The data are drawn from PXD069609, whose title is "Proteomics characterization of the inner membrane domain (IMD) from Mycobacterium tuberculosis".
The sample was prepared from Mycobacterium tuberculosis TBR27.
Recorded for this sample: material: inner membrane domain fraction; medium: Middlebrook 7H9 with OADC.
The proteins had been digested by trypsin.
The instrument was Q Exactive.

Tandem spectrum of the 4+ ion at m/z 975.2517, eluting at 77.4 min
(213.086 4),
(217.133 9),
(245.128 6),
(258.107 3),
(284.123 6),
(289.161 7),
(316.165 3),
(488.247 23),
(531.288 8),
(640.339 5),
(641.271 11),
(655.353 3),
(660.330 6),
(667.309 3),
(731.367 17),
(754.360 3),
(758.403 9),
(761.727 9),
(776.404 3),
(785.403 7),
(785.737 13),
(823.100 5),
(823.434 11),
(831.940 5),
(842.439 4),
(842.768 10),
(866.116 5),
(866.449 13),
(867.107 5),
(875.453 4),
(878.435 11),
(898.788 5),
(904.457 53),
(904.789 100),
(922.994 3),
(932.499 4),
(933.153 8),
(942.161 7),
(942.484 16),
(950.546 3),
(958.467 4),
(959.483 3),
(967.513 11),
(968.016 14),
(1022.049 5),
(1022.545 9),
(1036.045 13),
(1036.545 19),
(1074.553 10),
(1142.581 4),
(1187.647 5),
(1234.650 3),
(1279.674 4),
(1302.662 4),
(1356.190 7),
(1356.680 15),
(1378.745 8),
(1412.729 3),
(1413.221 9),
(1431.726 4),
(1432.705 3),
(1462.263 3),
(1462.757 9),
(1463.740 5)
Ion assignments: 289.161 = y2 +NR, 531.288 = y4 +LE, 660.330 = y5 +E, 731.367 = y6 +A, 878.435 = y7 +F, 488.247 = y8^2 +P, 1074.553 = y9 +V, 1187.647 = y10 +L, 1302.662 = y11 +D, 1431.726 = y12 +E, 258.107 = b3 +ADA, 655.353 = b7, 950.546 = b10 +PVV, 1279.674 = b13 +SNQ, 640.339 = b13^2, 1378.745 = b14 +V, 758.403 = b15^2 +H, 831.940 = b16^2 +F, 875.453 = b17^2 +S, 967.513 = b19^2 +LA, 1036.045 = b20^2 +H, 761.727 = b22^3 +PD, 785.403 = b23^3 +A, 823.100 = b24^3 +L, 866.116 = b25^3 +E, 1356.190 = b26^2 +D, 904.457 = b26^3, 1412.729 = b27^2 +L, 942.161 = b27^3, 1462.263 = b28^2 +V, 958.467 = y8-NH3, 823.434 = b16-NH3^2, 866.449 = b17-H2O^2, 922.994 = b18-H2O^2, 213.086 = internal-PD, 217.133 = internal-PF-CO, 245.128 = internal-PF, 284.123 = internal-PDA, 316.165 = internal-PFA, 641.271 = internal-PDALED, 785.737 = b23^3 13C, 904.789 = b26^3 13C, 942.484 = b27^3 13C, 959.483 = y8-NH3 13C, 968.016 = b19^2 13C, 1036.545 = b20^2 13C, 1356.680 = b26^2 13C, 1413.221 = b27^2 13C, 1432.705 = y12 13C, 1462.757 = b28^2 13C
Shortlist:
- ADAALGRPVVSNQVHFSLAHPDALEDLVPFAELENR, almost certain
Modified residues: none | Chemical formula: C173H269N49O54 | Calculated mass: 3896.9809 Da | Precursor mass error: -0.8 ppm | Cleavages seen: 22 of 35 | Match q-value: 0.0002 | Organism: Mycobacterium tuberculosis | Observed mass: 3896.978 Da | Residues the ladder does not order: A1-A3, A4-R7, P8-V10, S11-Q13, L18-A19, P21-D22, L33-E34, N35-R36